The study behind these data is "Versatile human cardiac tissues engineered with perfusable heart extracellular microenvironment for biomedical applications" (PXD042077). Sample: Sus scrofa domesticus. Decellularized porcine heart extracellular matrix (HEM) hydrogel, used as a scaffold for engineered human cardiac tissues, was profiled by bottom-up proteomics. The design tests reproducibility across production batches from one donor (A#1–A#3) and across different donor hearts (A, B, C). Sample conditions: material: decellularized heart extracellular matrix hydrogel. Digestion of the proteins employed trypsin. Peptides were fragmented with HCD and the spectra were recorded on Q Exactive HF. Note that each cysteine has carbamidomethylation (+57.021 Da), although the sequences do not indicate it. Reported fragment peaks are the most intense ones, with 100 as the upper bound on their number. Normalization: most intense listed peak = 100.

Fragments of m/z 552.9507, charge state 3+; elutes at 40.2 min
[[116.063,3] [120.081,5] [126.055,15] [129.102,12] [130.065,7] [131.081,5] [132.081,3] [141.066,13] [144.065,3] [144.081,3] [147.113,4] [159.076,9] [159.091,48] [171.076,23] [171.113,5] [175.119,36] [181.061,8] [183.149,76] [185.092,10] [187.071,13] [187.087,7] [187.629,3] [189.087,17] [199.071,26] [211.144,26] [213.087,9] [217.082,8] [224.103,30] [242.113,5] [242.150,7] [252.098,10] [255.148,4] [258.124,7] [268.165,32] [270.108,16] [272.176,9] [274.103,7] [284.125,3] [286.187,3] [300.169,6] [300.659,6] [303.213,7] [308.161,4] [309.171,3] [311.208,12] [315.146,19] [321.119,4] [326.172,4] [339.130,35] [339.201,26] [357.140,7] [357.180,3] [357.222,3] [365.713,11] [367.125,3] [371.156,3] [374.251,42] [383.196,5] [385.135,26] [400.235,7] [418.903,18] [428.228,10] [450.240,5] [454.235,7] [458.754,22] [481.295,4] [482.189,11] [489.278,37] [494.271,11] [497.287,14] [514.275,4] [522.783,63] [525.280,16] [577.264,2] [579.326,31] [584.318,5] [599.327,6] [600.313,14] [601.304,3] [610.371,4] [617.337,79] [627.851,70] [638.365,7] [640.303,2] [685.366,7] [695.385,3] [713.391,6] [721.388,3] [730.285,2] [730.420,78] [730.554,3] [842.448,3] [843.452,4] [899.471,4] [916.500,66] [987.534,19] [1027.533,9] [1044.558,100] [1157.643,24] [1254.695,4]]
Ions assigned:
ion	m/z
y1 +R	175.119
y2 +K	303.213
y3 +A	374.251
y3^2+	187.629
y4 +D	489.278
y5 +Q	617.337
y5^2+	309.171
y6 +L	730.420
y6^2+	365.713
y7 +W	916.500
y7^2+	458.754
y8 +A	987.534
y8^2+	494.271
y9 +G	1044.558
y9^2+	522.783
y10 +L	1157.643
y10^2+	579.326
y11 +P	1254.695
y11^2+	627.851
y12^2+ +D	685.366
b2 +ES	217.082
y2-NH3	286.187
y3-NH3	357.222
y5-H2O	599.327
y5-NH3	600.313
y5-H2O^2+	300.169
y5-NH3^2+	300.659
y6-NH3	713.391
y7-NH3	899.471
y7-NH3^2+	450.240
y9-NH3	1027.533
y9-NH3^2+	514.275
b2-H2O	199.071
b3-H2O	270.108
b4-H2O	385.135
b5-H2O	482.189
a2	189.087
int SA-CO	131.081
int SA-H2O	141.066
int SA	159.076
int LG	171.113
int PL-CO	183.149
int DP-CO	185.092
int AD	187.071
int PL	211.144
int DP	213.087
int LQ	242.150
int AW	258.124
int PLG	268.165
int SAD	274.103
int ADP	284.125
int GAW	315.146
int DPL	326.172
int PLGA	339.201
int SADP	371.156
int WLQ	428.228
int PLGAW	525.280
int PLGAWL	638.365
immonium W	159.091
Best candidate: ESADPLGAWLQDAKR (prob. 0.99)
Formula: C72H113N21O24
Theoretical neutral mass: 1655.8267 Da
Backbone bonds with an ion: 13 of 14
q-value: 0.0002
Residues the ladder does not order: E1-S2